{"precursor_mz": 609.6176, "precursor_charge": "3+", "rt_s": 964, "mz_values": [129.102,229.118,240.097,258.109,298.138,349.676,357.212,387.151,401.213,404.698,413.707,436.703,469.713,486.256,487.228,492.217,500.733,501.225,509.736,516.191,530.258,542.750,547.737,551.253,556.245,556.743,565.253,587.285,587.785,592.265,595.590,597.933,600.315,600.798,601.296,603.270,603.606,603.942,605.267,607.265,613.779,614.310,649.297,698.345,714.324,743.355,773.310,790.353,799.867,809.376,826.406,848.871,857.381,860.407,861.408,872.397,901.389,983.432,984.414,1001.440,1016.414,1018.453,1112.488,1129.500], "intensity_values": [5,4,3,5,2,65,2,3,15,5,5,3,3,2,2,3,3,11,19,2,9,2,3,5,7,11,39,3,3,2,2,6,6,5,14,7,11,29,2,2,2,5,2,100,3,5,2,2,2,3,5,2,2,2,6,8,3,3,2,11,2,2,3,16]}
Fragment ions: b2+ (229.118); int(EQ-H2O) (240.097); int(EQ) (258.109); int(PAE) (298.138); y6++ (349.676); b3+ (357.212); int(EQE) (387.151); y3+ (401.213); y7-H2O++ (404.698); y7++ (413.707); b7++ (436.703); y8-NH3++ (469.713); b4+ (486.256); b8-H2O++ (492.217); b8++ (501.225); int(EQEE) (516.191); y4+ (530.258); y9++ (542.750); b9-H2O++ (556.245); b9-NH3++ (556.743); b9++ (565.253); y5+ (601.296); parent-NH3+++ (603.942); b10-NH3++ (605.267); y10++ (607.265); b10++ (613.779); b5+ (614.310); b11++ (649.297); y6+ (698.345); b6+ (743.355); y13++ (799.867); y7-NH3+ (809.376); y7+ (826.406); y14-NH3++ (848.871); y14++ (857.381); b7+ (872.397); b8-H2O+ (983.432); b8-NH3+ (984.414); b8+ (1001.440); b9+ (1129.500)
Best hit: LDKEQEEEQPAEPER [0.99]
Formula: C75H119N21O32 | Bonds covered: 12 of 14

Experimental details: Recorded for this sample: run type: standard. How were the ions fragmented? By HCD. The sample consists of synthetic peptides.